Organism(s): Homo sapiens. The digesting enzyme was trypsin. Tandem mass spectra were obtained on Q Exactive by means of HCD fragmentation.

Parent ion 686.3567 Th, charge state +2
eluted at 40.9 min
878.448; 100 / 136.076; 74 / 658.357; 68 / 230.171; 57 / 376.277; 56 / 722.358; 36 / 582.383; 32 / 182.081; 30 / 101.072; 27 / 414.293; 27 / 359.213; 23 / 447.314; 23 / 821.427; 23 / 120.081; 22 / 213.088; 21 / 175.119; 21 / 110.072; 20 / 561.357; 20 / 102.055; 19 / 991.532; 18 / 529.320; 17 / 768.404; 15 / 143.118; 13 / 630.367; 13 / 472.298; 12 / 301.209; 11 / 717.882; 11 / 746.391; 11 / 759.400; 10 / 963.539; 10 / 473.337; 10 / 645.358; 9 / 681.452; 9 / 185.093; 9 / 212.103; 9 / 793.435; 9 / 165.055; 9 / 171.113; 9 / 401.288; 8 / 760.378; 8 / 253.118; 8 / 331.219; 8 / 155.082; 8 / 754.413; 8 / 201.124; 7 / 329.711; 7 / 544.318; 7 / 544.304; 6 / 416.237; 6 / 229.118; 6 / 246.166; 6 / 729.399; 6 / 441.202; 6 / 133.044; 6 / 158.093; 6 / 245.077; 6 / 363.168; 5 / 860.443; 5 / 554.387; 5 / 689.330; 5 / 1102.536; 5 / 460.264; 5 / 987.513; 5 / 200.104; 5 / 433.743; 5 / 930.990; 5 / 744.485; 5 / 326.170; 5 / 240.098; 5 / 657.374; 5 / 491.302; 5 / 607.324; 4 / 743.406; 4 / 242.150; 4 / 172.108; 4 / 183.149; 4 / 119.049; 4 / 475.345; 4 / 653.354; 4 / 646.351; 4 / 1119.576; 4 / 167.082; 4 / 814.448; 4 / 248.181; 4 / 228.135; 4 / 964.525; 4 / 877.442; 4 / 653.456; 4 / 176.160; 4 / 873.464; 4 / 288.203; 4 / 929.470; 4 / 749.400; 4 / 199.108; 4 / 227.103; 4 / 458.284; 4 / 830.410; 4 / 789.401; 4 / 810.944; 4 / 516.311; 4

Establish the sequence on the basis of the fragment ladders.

The neutral mass of the precursor (m/z 686.3567, 2+) is 1370.699 Da.

With a proton (1.007) as the starting point, the b ladder from the N-terminus reads:
b1 359.213: +358.206 = E with the terminal +229.16
b2 472.298: +113.085 = L/I
b3 529.320: +57.022 = G
b4 658.357: +129.037 = E
b5 821.427: +163.070 = Y
b6 878.448: +57.021 = G
b7 991.532: +113.084 = L/I
From the last b ion to the whole peptide (MH+, less water): 362.16 = a stretch of undetermined residues

That gives [+229.1629]-ELGEYGL<gap 362.16>; these steps do not settle the rest. Any L could be I.

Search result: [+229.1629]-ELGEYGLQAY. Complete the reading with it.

QAY weighs 362.159, for the gap of 362.16.
Peptide mass: 1370.692 Da (calculated).

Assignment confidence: very high, 99%
Peak identities: {"182.08": "y1", "253.12": "y2", "359.21": "b1", "472.30": "b2", "529.32": "b3", "658.36": "b4", "821.43": "b5", "878.45": "b6", "991.53": "b7", "363.17": "y3-H2O", "860.44": "b6-H2O", "331.22": "a1", "630.37": "a4", "793.44": "a5", "963.54": "a7", "101.07": "imm. Q", "102.06": "imm. E", "136.08": "imm. Y", "230.17": "intact tag"}